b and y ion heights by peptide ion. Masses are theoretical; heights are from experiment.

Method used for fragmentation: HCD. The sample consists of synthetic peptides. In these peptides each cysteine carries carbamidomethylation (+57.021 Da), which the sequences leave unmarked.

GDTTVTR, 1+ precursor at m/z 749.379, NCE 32
175.119 19 y(1)
274.103 3 b(3)
276.167 6 y(2)
375.151 8 b(4)
474.219 3 b(5)
476.283 3 y(4)
577.330 100 y(5)

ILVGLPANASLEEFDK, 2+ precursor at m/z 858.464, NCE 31
147.113 3 y(1)
227.175 55 b(2)
262.140 4 y(2)
326.244 5 b(3)
383.265 49 b(4)
409.208 6 y(3)
496.349 6 b(5)
538.251 8 y(4)
610.793 25 y(11)^2
667.293 11 y(5)
780.377 7 y(6)
867.409 13 y(7)
938.447 8 y(8)
1052.490 12 y(9)
1123.527 7 y(10)
1220.579 100 y(11)
1333.663 3 y(12)
1390.685 12 y(13)
1489.753 6 y(14)

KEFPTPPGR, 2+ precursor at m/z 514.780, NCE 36
175.119 7 y(1)
213.627 5 y(4)^2
258.145 10 b(2)
312.677 10 y(6)^2
329.193 5 y(3)
386.211 4 y(7)^2
405.213 14 b(3)
426.246 36 y(4)
527.294 14 y(5)
603.314 1 b(5)
624.346 100 y(6)
771.415 49 y(7)
900.457 26 y(8)

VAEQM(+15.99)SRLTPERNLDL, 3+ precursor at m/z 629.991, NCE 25
132.102 11 y(1)
171.113 100 b(2)
247.129 13 y(2)
300.155 20 b(3)
409.695 16 b(7)^2
428.214 2 b(4)
428.730 36 y(7)^2
466.237 22 b(8)^2
479.254 4 y(8)^2
516.761 44 b(9)^2
575.249 4 b(5)
613.846 4 y(10)^2
657.362 20 y(11)^2
730.880 20 y(12)^2
759.400 11 y(6)
794.909 33 y(13)^2
821.422 4 b(14)^2
856.452 78 y(7)
859.431 84 y(14)^2
878.936 9 b(15)^2
894.949 60 y(15)^2
957.500 7 y(8)
1032.514 7 b(9)
1070.584 2 y(9)